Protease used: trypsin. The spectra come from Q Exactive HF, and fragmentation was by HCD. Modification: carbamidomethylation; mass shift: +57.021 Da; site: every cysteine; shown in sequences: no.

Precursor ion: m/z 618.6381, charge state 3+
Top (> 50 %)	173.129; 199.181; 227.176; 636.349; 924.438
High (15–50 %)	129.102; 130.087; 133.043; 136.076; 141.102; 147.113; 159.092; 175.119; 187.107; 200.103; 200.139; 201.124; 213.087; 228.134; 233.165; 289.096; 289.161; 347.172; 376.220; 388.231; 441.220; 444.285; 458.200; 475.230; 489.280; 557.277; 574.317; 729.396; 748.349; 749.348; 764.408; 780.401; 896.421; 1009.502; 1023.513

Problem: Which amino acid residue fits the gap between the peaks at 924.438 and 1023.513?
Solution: Between the peaks lies a gap of 99.075, matching valine (V), for which the residue mass is 99.068.

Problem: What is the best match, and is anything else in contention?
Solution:
1) QFAQVEQVCQFTVNR, probability 99%

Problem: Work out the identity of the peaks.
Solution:
133.043 Imm-C(cam)
175.119 y1
289.161 y2
347.172 b3
388.231 y3
458.200 b4-NH3
475.230 b4
489.280 y4
557.277 b5-NH3
636.349 y5
764.408 y6
924.438 y7
1023.513 y8

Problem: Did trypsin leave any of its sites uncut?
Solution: None present.